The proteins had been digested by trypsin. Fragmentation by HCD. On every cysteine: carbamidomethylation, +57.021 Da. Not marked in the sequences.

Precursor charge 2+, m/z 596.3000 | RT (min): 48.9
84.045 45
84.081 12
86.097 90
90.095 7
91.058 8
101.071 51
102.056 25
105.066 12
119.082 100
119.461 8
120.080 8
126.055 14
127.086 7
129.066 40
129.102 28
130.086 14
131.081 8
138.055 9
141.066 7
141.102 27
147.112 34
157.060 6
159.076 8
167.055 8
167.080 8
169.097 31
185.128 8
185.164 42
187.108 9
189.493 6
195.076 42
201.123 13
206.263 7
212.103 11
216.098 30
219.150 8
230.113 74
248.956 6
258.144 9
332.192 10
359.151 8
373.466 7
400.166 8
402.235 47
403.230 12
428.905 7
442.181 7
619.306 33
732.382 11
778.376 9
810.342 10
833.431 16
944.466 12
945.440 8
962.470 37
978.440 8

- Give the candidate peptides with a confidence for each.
  TQETLSQ[Deamidated]AGQK
Estimated confidence: very likely, 90%

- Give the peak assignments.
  {"L/I immonium": 86.10, "b2": 230.11, "Q immonium": 101.07, "E-H2O immonium": 84.05, "y9": 962.47, "y1": 147.11, "y6": 619.31, "y1-H2O": 129.10, "E immonium": 102.06, "y8": 833.43, "y1-NH3": 130.09, "y9-H2O": 944.47, "K-NH3 immonium": 84.08, "y4": 403.23, "y7": 732.38, "b2-H2O": 212.10, "y3": 332.19, "y2-NH3": 258.14, "y9-NH3": 945.44, "b3": 359.15}

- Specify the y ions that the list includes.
  y1, y3, y4, y6, y7, y8 and y9.